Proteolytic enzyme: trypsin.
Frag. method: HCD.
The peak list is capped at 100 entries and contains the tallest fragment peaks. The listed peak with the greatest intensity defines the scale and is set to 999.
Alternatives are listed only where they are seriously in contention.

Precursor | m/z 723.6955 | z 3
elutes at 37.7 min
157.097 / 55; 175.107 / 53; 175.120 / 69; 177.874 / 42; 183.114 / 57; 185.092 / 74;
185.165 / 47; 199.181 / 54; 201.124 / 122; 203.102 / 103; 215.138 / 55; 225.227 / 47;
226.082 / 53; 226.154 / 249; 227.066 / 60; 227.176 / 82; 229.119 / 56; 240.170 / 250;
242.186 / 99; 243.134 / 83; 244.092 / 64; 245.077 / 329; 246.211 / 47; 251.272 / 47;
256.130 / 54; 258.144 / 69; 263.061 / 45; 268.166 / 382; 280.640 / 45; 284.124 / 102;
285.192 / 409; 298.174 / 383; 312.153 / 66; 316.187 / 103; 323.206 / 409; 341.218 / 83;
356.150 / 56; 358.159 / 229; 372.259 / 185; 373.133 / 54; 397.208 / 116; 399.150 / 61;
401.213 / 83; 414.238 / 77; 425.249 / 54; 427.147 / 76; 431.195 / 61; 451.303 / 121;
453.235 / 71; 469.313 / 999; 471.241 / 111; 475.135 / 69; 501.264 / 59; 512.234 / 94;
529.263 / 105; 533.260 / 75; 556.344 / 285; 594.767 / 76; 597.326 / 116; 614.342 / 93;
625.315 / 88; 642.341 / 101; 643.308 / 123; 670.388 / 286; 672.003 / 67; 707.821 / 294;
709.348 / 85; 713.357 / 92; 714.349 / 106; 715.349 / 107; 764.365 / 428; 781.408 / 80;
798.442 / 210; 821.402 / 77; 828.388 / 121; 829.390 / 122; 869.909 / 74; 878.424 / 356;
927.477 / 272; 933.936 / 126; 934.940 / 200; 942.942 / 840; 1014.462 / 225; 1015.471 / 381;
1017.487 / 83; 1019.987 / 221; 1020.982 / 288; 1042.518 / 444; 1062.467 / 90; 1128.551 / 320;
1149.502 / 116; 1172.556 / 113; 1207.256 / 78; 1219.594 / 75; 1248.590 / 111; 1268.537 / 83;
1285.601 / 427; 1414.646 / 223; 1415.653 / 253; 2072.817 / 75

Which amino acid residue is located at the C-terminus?
K, that is, lysine.

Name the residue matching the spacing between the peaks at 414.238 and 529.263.
The separation is 115.025, consistent with aspartate (D) at residue mass 115.027.

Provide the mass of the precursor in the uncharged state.
Applying (m/z − 1.00728) × 3 yields 2168.065 Da.

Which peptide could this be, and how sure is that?
[+43.0058]-LKEDILENEDEQNSPPKK
Confidence in the match: firm
Other possibilities: none in contention

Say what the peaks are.
b1: 157.10
SP internal: 185.09
IL-CO internal: 199.18
DI-CO internal: 201.12
LE-CO internal: 215.14
EN-H2O internal: 226.08
PK internal: 226.15
ED-H2O internal: 227.07
IL internal: 227.18
DI internal: 229.12
LE internal: 243.13
EN internal: 244.09
ED internal: 245.08
b4-H2O 2+: 256.13
KE internal: 258.14
b2-NH3: 268.17
b2: 285.19
PPK internal: 323.21
EDI internal: 358.16
y3: 372.26
ENE internal: 373.13
b3-NH3: 397.21
b3: 414.24
y4-H2O: 451.30
y4: 469.31
EDIL internal: 471.24
a4: 501.26
b4-NH3: 512.23
b4: 529.26
y5: 556.34
b5-NH3: 625.32
b5: 642.34
y11 2+: 643.31
y6: 670.39
y12 2+: 707.82
y13 2+: 764.37
y7-NH3: 781.41
y7: 798.44
y15-NH3 2+: 869.91
y15 2+: 878.42
y8: 927.48
y16-H2O 2+: 933.94
y16 2+: 942.94
y9: 1042.52
y11: 1285.60
y12: 1414.65
y12 iso1: 1415.65

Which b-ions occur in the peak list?
b1, b2, b3, b4 and b5.